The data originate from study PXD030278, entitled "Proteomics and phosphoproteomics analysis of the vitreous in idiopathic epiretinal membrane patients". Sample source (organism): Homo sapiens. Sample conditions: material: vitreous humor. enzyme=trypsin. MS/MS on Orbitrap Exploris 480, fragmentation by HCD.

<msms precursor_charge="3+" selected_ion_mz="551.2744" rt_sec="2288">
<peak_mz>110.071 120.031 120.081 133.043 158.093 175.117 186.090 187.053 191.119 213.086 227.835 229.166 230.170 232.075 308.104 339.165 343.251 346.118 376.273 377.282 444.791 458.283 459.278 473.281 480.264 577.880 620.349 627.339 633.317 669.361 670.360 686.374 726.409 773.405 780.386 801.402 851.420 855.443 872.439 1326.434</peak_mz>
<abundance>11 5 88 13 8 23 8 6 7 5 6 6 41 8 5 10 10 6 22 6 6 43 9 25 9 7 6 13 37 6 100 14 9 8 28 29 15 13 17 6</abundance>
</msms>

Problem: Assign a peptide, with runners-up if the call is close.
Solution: (tmt)-LDPDMAFC(cam)ANIR (0.99)

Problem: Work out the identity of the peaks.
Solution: 175.117 y1, 473.281 y4, 633.317 y5, 780.386 y6, 851.420 y7, 343.251 b1, 458.283 b2, 670.360 b4, 801.402 b5, 872.439 b6, 158.093 y1-NH3, 773.405 a5, 213.086 DP internal, 232.075 C(cam)A internal, 308.104 FC(cam) internal, 346.118 C(cam)AN internal, 120.081 imm F, 133.043 imm C(cam), 230.170 intact tag